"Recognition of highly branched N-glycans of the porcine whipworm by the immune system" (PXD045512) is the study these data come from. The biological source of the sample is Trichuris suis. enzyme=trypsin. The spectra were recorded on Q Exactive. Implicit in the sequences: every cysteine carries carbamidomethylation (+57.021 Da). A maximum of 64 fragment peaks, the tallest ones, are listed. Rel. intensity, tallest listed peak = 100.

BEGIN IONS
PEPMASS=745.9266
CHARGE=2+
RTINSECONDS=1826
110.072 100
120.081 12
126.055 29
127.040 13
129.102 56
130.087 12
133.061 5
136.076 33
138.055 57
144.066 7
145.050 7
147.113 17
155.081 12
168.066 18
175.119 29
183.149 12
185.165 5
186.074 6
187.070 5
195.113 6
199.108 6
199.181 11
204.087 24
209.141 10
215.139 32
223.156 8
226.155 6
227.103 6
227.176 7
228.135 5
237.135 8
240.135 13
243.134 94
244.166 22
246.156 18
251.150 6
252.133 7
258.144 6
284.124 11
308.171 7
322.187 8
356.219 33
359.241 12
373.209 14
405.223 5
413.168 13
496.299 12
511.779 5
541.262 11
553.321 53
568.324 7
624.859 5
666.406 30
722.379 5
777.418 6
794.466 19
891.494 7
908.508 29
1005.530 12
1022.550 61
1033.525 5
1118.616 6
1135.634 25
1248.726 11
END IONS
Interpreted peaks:
- 175.12: y1 +R
- 246.16: y2 +A
- 359.24: y3 +I
- 496.30: y4 +H
- 553.32: y5 +G
- 666.41: y6 +I
- 794.47: y7 +Q
- 908.51: y8 +N
- 1022.55: y9 +N
- 511.78: y9^2
- 1135.63: y10 +L
- 568.32: y10^2
- 1248.73: y11 +L
- 624.86: y11^2
- 243.13: b2 +LE
- 356.22: b3 +L
- 1005.53: y9-NH3
- 1118.62: y10-NH3
- 215.14: a2
- 199.18: LL-CO internal
- 223.16: HI-CO internal
- 227.18: LL internal
- 228.14: LN internal
- 251.15: HI internal
- 308.17: IGH internal
- 322.19: HIA internal
- 110.07: H immonium
Peptide: LELLNNQIGHIAR
Estimated confidence: 99%
Elemental formula: C65H111N21O19
Intensity explained: 57%
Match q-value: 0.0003
Protein match: Leucine Rich repeat-containing domain protein (M513_03525, A0A085NP80)
Measured neutral mass: 1489.839 Da